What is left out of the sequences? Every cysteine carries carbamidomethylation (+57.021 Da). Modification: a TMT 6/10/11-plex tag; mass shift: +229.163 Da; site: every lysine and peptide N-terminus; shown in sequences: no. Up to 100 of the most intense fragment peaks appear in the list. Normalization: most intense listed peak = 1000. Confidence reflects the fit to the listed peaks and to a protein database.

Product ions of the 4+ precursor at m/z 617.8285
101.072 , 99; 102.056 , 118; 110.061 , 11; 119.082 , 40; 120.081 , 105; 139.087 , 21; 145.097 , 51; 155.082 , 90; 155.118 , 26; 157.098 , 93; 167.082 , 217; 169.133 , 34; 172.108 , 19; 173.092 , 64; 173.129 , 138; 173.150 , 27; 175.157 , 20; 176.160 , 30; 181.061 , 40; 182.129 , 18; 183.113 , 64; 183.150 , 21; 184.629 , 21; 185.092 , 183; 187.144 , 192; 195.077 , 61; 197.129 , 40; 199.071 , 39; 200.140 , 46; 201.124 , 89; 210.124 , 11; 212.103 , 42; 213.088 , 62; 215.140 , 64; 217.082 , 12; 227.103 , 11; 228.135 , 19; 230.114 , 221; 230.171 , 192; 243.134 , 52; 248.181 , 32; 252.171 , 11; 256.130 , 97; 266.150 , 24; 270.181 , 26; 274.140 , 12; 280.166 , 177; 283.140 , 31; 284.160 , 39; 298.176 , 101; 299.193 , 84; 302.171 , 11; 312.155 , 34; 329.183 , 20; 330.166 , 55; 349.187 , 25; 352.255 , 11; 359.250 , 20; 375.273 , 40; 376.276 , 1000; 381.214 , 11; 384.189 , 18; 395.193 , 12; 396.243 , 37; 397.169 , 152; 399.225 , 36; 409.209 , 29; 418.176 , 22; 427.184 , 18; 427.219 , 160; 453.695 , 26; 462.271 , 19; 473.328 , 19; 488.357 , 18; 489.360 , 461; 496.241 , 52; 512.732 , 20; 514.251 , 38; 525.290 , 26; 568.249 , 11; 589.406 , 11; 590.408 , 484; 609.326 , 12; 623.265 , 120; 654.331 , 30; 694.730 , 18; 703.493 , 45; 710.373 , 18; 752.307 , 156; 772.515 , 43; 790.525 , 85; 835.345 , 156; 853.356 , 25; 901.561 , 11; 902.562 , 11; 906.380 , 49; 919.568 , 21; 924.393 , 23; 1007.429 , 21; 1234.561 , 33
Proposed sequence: S[+79.9663]PEETATQVPSLESLTLK
Conf.: very strong, 99%
Modifications: phosphorylation on S1
Formula: C99[13C]8H181N22[15N]2O39P
Precursor error: -0.6 ppm
Intensity explained: 84%
Cleavages seen: 11 of 17
Order not shown by the fragments: P2-E3, T7-L12
Fragment ions:
101.07  Imm-Q
102.06  Imm-E
145.10  int TA-CO
155.08  int TA-H2O
157.10  int PS-CO
167.08  int PS-H2O
169.13  int VP-CO
173.09  int TA
173.13  int SL-CO
183.11  int SL-H2O
185.09  int PS
187.14  int LT-CO
197.13  int VP
199.07  int ES-H2O
200.14  int QV-CO
201.12  int SL
212.10  int TQ-H2O
215.14  int LT
217.08  int ES
227.10  int PE
228.14  int QV
230.11  int TQ
230.17  intact tag
243.13  int LE
256.13  int TAT-H2O
266.15  int VPS-H2O
274.14  int TAT
280.17  int PSL-H2O
284.16  int VPS
298.18  int PSL
302.17  int SLT
312.16  int SLE-H2O
329.18  int TQV
330.17  int SLE
359.25  y1-NH3+
376.28  y1+
396.24  b2-H3PO4+
397.17  b1+
427.22  int PSLE
462.27  y15++++
489.36  y2+
514.25  int PSLES
525.29  b3-H3PO4+
590.41  y3+
623.27  b3+
654.33  b4-H3PO4+
703.49  y4+
752.31  b4+
772.52  y5-H2O+
790.53  y5+
835.35  b5-H2O+
853.36  b5+
901.56  y6-H2O+
902.56  y6-H2O+ isotope
906.38  b6-H2O+
919.57  y6+
924.39  b6+
1007.43  b7-H2O+
1234.56  b9-H2O+

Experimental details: Source organism: Homo sapiens. Sample details: strain: MCF-7; material: cells; mixed conditions: estrogen; estrogen plus rapamycin. The data come from Q Exactive.